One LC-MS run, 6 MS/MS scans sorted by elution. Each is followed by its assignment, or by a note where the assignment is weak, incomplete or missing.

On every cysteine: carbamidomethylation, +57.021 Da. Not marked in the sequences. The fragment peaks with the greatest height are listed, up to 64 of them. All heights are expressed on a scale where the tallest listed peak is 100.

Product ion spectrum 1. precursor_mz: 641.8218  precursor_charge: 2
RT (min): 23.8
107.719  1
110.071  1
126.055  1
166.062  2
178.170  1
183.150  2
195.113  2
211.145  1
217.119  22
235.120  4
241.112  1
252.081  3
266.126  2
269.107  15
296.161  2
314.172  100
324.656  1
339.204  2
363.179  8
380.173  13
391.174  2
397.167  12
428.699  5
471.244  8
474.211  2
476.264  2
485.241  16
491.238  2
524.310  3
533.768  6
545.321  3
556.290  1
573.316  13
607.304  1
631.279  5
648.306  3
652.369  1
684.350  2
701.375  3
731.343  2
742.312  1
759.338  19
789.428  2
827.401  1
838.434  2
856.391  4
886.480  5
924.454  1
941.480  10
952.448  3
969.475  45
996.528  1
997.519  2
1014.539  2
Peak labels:
314.172 → y(3)
969.475 → b(8)
217.119 → y(2)
759.338 → b(6)
485.241 → b(8)(2+)
269.107 → b(2)
573.316 → int PHQPL
380.173 → b(6)(2+)
397.167 → b(3)
941.480 → a(8)
363.179 → int HQP
533.768 → b(9)(2+)
428.699 → b(7)(2+)
886.480 → y(8)
631.279 → b(5)
235.120 → int PH
856.391 → b(7)
952.448 → b(8)-NH3
524.310 → y(5)
296.161 → y(3)-H2O
195.113 → int PP
266.126 → int HQ
1014.539 → y(9)
997.519 → y(9)-NH3
476.264 → int HQPL
731.343 → a(6)
789.428 → y(7)
491.238 → int QPHQ
183.150 → int PL-CO
339.204 → int QPL
241.112 → a(2)
211.145 → int PL
996.528 → y(9)-H2O
652.369 → y(6)
742.312 → b(6)-NH3
110.071 → imm H
Peptide call: MHQPHQPLPPT
Reliability: very strong, 99%
Alternative assignments: none in contention
Monoisotopic mass: 1281.6288 Da
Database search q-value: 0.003
Residues whose order the peaks leave open: M1-H2, P10-T11

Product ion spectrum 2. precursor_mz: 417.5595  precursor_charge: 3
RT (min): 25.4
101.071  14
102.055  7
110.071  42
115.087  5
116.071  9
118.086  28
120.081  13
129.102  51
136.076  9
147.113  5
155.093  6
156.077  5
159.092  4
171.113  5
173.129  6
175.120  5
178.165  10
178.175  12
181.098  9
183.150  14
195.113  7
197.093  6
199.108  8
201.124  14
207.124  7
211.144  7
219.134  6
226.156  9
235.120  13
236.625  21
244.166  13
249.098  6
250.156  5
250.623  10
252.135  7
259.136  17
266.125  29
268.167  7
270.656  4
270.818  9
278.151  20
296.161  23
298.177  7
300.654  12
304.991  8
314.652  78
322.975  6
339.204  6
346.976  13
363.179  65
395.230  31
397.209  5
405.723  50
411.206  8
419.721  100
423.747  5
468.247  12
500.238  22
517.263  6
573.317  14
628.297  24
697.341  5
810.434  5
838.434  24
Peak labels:
419.721 → b(7)(2+)
314.652 → b(5)(2+)
363.179 → b(3)
110.071 → imm H
395.230 → y(4)-H2O
266.125 → b(2)
118.086 → y(1)
628.297 → b(5)
838.434 → b(7)
296.161 → int PPT
500.238 → b(4)
278.151 → int PPT-H2O
201.124 → y(2)-H2O
573.317 → int PHQPL
183.150 → int PL-CO
101.071 → imm Q
235.120 → int PH
468.247 → b(8)(2+)
250.623 → b(4)(2+)
181.098 → int PT-H2O
199.108 → int PT
411.206 → b(7)-NH3(2+)
298.177 → y(3)-H2O
195.113 → int PP
211.144 → int PL
207.124 → int PH-CO
249.098 → b(2)-NH3
339.204 → int QPL
219.134 → y(2)
810.434 → a(7)
171.113 → int PT-CO
Peptide call: HQPHQPLPPTV
Reliability: very strong, 99%
Alternative assignments: none in contention
Monoisotopic mass: 1249.6568 Da
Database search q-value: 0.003
Residues whose order the peaks leave open: H1-Q2, P6-L7

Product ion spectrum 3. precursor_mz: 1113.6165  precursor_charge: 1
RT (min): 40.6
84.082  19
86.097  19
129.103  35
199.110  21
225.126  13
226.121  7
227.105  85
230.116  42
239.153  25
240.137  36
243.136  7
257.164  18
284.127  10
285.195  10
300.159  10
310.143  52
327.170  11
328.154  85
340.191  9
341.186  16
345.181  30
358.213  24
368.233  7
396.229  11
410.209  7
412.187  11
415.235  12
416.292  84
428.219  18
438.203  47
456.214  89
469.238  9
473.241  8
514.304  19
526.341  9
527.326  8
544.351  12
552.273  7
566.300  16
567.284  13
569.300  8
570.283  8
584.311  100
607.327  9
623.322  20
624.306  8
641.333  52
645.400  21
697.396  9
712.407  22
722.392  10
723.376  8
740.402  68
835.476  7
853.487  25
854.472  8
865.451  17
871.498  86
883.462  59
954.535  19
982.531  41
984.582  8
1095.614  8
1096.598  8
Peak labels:
584.311 → int PETQK
456.214 → int PETQ
871.498 → y(8)
328.154 → int PET
416.292 → y(4)
883.462 → b(8)
310.143 → int PET-H2O
641.333 → int PETQKG
982.531 → b(9)
853.487 → y(8)-H2O
358.213 → int TQK
645.400 → y(6)
954.535 → a(9)
86.097 → imm L/I
84.082 → imm K-NH3
865.451 → b(8)-H2O
544.351 → y(5)
415.235 → int TQKG
285.195 → int KGV
340.191 → b(3)
469.238 → b(4)
1096.598 → p-NH3
1095.614 → p-H2O
854.472 → y(8)-NH3
527.326 → y(5)-NH3
570.283 → b(5)
984.582 → y(9)
243.136 → b(2)
552.273 → b(5)-H2O
Peptide call: [Acetyl]-SIPETQKGVI
Reliability: very strong, 99%
Alternative assignments: none in contention
Monoisotopic mass: 1112.6077 Da
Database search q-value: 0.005
Residues whose order the peaks leave open: K7-G8

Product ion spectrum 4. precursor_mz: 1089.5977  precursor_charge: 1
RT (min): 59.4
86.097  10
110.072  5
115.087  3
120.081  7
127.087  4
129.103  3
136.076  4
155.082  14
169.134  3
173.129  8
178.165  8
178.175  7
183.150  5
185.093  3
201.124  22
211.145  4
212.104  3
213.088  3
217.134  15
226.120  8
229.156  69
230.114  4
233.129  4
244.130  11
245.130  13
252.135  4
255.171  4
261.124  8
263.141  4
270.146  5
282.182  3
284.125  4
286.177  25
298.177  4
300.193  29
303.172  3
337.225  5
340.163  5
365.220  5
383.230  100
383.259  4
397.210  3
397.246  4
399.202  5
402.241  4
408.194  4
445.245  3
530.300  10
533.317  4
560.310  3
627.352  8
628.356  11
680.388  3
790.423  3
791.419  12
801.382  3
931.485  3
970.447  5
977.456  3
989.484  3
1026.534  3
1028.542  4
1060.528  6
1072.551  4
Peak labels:
383.230 → y(4)
229.156 → y(2)
300.193 → b(3)
286.177 → y(3)
201.124 → b(2)
217.134 → int PF-CO
155.082 → int PG
245.130 → int PF
530.300 → y(5)
86.097 → imm L/I
627.352 → y(6)
173.129 → a(2)
261.124 → int YP
120.081 → imm F
399.202 → int PFPG
365.220 → y(4)-H2O
263.141 → int VY
211.145 → y(2)-H2O
136.076 → imm Y
408.194 → int YPF
127.087 → int PG-CO
252.135 → int PGP
233.129 → int YP-CO
560.310 → b(5)
790.423 → y(7)
Peptide call: SLVYPFPGPI
Reliability: very strong, 98%
Alternative assignments: none in contention
Monoisotopic mass: 1088.5906 Da
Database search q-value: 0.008
Residues whose order the peaks leave open: S1-L2, P9-I10

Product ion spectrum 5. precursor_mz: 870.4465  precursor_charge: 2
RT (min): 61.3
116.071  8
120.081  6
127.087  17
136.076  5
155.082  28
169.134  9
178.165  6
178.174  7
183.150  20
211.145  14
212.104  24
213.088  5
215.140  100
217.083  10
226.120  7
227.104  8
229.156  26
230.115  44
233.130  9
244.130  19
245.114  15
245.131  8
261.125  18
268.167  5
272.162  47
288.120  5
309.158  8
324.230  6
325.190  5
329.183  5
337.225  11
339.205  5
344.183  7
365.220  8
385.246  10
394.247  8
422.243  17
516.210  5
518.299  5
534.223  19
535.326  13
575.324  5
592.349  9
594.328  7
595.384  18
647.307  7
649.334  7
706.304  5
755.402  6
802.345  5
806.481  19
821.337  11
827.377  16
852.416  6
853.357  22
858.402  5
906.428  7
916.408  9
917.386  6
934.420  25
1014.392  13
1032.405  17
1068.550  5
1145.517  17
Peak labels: none made
Peptide call: no peptide assigned

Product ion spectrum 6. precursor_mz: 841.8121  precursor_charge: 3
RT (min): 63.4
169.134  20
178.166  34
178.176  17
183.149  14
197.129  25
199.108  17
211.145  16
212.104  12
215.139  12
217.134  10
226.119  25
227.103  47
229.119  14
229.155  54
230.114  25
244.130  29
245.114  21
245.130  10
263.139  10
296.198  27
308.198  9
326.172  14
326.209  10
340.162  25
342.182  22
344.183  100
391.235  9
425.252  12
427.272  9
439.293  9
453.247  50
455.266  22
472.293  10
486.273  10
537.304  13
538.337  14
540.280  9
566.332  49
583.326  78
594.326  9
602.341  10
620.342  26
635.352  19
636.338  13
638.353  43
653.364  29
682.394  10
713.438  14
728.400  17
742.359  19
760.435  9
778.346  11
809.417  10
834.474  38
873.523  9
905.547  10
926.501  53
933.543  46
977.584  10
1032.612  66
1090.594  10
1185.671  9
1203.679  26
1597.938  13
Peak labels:
344.183 → y(3)
583.326 → int PPFLQ
926.501 → y(8)
453.247 → b(4)
566.332 → b(5)
638.353 → int PPLTQT
296.198 → int PVV
1203.679 → b(11)
340.162 → int PQN
342.182 → int PPF
455.266 → int PPFL
211.145 → b(2)
229.119 → y(2)-H2O
326.172 → y(3)-H2O
183.149 → a(2)
538.337 → a(5)
537.304 → int PPLTQ
1597.938 → b(15)
425.252 → a(4)
486.273 → int PFLQ
760.435 → b(7)
308.198 → int IPP
1185.671 → b(11)-H2O
873.523 → b(8)
Peptide call: LPQNIPPLTQTPVVVPPFLQPEV
Reliability: strong, 90%
Alternative assignments: none in contention
Monoisotopic mass: 2522.4148 Da
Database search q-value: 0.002
Residues whose order the peaks leave open: L1-P2, Q3-N4, T9-T11, P12-V15, P16-Q20, P21-V23

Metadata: Sample species: Faecalibacterium duncaniae. The study characterises the localisation and processing of the anti-inflammatory protein MAM in Faecalibacterium duncaniae A2-165. Culture supernatant peptides were sampled across growth (6, 9, 18, 25 h; four replicate cultures), and envelope and cytoplasmic fractions and a LiCl surface extract were profiled by proteomics. Sample conditions: strain: A2-165; medium: BHIS-GAC (brain heart infusion, yeast extract, glucose, acetate, cysteine); material: culture supernatant; extract: Oasis HLB solid-phase extraction, 10 kDa filtrate (peptides); time: 25 h (late stationary phase). The experiment did not involve protease digestion of the sample. Acquisition: HCD on Orbitrap Fusion Lumos.